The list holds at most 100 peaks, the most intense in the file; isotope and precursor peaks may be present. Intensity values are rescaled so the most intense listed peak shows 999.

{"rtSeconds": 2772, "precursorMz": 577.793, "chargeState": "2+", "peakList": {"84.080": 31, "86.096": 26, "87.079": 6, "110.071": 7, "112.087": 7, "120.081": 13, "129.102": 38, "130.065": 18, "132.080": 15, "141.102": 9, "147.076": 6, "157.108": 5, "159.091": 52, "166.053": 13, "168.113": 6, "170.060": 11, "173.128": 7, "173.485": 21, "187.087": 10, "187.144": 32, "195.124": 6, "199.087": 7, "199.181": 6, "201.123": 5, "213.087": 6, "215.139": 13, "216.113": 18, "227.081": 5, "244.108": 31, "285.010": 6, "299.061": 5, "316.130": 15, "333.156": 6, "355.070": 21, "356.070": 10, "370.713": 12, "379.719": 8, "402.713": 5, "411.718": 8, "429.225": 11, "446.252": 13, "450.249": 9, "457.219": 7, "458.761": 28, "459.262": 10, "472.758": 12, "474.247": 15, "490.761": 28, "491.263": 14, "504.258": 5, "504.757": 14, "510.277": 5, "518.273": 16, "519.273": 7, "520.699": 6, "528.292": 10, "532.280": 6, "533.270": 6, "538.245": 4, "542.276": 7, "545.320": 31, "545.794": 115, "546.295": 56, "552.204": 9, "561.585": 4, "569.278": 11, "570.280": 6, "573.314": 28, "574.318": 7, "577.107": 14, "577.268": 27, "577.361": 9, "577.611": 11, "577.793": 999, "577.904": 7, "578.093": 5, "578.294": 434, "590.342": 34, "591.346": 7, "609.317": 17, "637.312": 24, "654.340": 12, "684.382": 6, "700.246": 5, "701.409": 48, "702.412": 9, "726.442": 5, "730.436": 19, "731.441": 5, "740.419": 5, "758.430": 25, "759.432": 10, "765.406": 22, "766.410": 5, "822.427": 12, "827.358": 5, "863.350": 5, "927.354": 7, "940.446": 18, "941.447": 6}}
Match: RM[+15.9949]SFVKGWGA (prob. 0.99)
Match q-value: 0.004; Neutral mass: 1153.571 Da
What each peak is: 577.793: p++, 578.294: p++ iso1, 545.794: p-CH4SO++, 546.295: p-CH4SO++ iso1, 159.091: immonium W, 701.409: b6-CH4SO, 84.080: immonium K-NH3, 573.314: b5-CH4SO, 758.430: b7-CH4SO, 637.312: b5, 765.406: b6, 609.317: a5, 518.273: y5, 474.247: b4-CH4SO, 504.757: b8++, 120.081: immonium F, 822.427: b7, 569.278: p-NH3++, 759.432: b7-CH4SO iso1, 702.412: b6-CH4SO iso1, 411.718: b7++, 574.318: b5-CH4SO iso1, 519.273: y5 iso1, 112.087: immonium R-NH3, 333.156: y3, 147.076: y2, 533.270: b9++, 402.713: b7-H2O++, 766.410: b6 iso1, 538.245: b4

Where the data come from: Sample from Homo sapiens. Recorded for this sample: run type: fraction series; strain: SK-N-MC expressing HLA-A*02:01; material: cells; health: Ewing sarcoma; treatment: interferon gamma; dose: 100 IU/mL; time: 24 h; extract: HLA class I peptides (bb7.2 immunoprecipitation); fraction: 1. No protease was used to prepare these peptides. Instrument used: Orbitrap Fusion. Fragmentation used: HCD.